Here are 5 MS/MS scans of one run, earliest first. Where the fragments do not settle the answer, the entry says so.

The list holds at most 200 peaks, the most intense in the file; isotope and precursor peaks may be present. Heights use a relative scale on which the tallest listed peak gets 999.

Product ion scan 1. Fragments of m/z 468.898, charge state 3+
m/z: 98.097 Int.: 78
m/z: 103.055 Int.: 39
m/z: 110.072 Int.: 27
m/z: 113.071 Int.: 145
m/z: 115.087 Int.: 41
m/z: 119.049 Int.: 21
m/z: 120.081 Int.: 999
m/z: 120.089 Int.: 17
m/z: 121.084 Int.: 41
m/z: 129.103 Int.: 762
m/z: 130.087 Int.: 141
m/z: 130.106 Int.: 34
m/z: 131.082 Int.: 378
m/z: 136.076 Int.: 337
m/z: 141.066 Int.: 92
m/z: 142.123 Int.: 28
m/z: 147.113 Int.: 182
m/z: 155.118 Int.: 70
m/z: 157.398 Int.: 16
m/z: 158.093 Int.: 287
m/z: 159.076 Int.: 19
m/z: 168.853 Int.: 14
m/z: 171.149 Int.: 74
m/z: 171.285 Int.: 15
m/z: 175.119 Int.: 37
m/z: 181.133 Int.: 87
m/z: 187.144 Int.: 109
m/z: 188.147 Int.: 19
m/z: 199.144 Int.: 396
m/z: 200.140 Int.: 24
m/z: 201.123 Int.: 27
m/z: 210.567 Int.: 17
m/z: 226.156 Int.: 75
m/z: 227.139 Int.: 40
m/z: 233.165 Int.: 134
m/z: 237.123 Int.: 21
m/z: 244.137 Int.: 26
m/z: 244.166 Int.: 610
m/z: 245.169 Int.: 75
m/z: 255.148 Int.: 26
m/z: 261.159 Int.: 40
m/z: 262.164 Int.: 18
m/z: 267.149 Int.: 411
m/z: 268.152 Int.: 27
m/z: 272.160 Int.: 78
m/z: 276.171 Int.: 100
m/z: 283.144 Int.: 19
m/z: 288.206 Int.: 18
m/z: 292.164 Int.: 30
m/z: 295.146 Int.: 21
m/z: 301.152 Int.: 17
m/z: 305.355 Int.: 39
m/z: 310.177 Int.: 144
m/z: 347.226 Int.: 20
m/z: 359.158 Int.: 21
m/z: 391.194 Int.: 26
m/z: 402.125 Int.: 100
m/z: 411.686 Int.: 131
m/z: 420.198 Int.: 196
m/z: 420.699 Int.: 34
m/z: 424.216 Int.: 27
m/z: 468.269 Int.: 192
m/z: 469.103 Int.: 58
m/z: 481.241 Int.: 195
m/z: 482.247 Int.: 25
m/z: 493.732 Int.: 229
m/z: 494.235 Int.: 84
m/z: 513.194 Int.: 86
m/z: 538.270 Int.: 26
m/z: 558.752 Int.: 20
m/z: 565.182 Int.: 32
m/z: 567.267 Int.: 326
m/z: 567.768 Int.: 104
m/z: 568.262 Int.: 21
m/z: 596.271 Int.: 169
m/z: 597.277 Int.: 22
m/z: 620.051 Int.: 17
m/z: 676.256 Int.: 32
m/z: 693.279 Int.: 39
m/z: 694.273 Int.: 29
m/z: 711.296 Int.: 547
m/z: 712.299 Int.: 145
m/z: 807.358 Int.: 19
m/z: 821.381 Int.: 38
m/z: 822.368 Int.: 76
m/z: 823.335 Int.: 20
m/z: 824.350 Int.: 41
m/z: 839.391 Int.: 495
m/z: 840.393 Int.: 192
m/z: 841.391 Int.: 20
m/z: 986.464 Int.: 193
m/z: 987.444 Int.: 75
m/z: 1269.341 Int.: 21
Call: not identified
Neutral mass: 1403.672 Da

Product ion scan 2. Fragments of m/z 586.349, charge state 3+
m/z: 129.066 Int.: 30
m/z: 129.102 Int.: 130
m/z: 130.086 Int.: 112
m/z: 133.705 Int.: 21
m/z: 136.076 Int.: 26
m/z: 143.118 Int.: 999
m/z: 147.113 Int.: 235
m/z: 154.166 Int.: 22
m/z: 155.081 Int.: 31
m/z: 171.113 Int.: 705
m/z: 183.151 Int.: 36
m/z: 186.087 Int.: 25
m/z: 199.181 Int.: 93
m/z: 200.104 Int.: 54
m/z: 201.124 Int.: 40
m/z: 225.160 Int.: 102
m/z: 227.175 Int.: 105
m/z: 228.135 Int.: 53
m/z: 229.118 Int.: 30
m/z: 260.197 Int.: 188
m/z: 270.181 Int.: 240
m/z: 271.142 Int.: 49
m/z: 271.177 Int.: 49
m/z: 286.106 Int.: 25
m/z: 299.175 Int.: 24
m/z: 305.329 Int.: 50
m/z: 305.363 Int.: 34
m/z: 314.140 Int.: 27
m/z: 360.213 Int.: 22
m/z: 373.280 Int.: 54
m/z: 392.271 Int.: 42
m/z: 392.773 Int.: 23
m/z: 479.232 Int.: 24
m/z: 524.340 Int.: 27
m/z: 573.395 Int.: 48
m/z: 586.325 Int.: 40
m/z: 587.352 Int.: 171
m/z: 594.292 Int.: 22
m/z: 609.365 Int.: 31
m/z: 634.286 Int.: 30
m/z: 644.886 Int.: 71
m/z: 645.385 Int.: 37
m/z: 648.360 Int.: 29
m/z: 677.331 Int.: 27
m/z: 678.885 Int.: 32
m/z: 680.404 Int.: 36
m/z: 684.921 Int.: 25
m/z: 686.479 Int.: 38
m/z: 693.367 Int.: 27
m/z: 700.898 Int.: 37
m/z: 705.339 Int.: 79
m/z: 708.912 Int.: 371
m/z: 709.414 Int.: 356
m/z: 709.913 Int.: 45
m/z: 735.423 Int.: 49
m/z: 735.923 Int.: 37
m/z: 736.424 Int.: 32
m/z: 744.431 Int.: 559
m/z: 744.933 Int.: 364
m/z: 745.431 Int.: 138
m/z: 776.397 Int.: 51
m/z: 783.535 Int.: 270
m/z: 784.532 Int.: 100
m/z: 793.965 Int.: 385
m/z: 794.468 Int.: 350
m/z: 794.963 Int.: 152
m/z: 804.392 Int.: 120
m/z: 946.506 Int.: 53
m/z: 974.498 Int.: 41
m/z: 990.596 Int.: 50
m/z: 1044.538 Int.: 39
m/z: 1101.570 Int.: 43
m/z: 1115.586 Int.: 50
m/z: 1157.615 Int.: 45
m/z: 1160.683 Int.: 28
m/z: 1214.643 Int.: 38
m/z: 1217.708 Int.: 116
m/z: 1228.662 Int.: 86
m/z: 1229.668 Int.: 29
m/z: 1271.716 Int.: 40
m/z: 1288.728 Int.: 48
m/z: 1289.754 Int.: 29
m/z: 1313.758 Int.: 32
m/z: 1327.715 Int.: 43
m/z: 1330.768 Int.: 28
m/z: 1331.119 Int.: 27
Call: not identified
Neutral mass: 1756.025 Da

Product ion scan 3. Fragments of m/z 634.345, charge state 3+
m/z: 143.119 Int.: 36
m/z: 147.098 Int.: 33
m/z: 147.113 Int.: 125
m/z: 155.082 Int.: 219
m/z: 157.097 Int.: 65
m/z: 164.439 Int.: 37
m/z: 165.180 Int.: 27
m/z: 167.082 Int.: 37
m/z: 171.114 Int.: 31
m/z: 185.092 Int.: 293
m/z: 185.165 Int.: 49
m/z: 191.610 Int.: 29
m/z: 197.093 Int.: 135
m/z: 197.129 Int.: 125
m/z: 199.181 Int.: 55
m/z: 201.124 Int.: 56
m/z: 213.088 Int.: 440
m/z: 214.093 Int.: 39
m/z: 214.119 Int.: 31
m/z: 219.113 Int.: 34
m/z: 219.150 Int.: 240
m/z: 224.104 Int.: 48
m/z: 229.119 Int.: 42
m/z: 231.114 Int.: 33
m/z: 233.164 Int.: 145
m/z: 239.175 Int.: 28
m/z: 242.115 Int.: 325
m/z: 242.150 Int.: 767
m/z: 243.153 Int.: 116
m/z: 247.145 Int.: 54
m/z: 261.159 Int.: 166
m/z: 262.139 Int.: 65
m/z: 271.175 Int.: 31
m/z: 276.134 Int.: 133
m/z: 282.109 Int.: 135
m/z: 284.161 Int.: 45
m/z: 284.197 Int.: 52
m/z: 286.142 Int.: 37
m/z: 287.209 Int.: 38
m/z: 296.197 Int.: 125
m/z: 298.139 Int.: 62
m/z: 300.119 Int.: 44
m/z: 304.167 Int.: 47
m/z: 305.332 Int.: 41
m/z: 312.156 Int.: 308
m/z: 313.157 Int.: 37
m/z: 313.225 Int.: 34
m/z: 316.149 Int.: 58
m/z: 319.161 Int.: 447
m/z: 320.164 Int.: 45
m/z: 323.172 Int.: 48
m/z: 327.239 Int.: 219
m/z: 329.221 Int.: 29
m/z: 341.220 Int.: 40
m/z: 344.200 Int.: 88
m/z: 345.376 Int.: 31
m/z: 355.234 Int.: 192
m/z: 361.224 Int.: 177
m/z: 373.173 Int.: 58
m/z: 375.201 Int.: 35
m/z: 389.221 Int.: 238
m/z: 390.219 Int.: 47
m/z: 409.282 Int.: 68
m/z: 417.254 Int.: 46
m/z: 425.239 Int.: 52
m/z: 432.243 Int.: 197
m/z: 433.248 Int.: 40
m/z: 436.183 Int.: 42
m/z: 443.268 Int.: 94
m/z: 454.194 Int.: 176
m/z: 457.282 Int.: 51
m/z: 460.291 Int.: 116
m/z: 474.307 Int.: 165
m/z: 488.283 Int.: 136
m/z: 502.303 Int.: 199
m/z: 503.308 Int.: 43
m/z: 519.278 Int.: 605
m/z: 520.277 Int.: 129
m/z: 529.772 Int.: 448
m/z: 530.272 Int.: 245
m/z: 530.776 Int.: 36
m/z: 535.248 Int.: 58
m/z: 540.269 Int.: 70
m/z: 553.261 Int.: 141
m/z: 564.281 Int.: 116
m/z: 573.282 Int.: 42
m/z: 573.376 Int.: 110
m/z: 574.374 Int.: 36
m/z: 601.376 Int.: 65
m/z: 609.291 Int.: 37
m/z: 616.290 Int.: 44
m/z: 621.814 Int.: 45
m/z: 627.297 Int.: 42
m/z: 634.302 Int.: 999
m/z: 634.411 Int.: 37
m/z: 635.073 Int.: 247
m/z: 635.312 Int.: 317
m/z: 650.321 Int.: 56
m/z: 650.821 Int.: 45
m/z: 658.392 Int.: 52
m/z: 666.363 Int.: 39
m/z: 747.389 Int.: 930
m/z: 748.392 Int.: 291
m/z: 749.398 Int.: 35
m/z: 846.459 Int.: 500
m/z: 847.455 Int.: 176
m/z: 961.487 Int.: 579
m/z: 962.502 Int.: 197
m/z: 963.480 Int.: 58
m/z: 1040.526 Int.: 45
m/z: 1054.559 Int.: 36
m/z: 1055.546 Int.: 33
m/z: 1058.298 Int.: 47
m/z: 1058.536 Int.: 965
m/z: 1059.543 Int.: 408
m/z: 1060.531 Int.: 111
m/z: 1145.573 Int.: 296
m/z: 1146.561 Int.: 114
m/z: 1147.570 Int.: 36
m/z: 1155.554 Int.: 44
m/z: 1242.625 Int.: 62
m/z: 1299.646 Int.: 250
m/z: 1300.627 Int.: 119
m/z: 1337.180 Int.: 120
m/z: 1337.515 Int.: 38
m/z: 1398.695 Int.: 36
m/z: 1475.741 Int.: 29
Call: no peptide assigned
Neutral mass: 1900.013 Da

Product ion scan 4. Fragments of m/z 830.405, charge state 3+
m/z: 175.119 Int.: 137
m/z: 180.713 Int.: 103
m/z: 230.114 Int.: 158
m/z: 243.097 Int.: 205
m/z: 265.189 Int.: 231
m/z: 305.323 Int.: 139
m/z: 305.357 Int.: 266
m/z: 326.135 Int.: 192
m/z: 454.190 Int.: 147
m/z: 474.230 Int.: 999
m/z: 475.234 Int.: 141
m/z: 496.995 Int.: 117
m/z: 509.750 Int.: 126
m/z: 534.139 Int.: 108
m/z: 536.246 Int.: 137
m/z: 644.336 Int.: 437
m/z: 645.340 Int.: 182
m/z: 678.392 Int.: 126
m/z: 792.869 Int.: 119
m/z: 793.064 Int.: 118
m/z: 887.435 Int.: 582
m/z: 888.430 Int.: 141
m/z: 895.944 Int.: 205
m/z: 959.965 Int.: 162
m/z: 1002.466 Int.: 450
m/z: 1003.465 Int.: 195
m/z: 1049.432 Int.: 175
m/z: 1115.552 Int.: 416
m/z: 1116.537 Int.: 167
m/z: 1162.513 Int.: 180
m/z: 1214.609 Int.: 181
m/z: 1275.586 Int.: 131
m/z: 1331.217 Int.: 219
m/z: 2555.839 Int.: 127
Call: unidentified
Neutral mass: 2488.193 Da

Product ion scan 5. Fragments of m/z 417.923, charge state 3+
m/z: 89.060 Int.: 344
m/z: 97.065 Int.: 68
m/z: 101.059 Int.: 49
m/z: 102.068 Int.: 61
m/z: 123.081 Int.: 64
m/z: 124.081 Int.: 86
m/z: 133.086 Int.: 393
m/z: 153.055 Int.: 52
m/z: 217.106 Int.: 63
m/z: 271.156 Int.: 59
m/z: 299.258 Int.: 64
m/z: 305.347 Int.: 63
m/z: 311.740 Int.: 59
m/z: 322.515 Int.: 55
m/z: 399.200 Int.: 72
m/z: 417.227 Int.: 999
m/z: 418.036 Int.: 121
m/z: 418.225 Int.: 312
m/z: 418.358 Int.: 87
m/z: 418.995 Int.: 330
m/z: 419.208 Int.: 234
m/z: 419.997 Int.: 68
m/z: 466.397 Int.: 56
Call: unassigned
Neutral mass: 1250.747 Da

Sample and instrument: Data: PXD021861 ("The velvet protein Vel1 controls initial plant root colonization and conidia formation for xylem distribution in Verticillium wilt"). This sample is of Verticillium dahliae JR2 origin. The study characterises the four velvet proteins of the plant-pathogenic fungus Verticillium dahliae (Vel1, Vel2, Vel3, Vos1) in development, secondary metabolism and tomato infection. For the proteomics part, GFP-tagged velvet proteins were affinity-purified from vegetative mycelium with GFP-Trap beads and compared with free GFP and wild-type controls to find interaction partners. Mycelium grown 72 h in potato dextrose medium; lysate GFP-Trap pull-down, glycine elution, chloroform-methanol precipitation, RapiGest, trypsin digestion, StageTip cleanup; nanoLC on PepMap C18 50 cm column, Q Exactive HF, HCD, label-free quantification. Recorded for this sample: strain: JR2; material: vegetative mycelium; medium: potato dextrose medium; time: 72 h growth; extract: GFP-Trap affinity pull-down eluate. Protease: trypsin. Note that the data were acquired on Q Exactive HF with HCD fragmentation.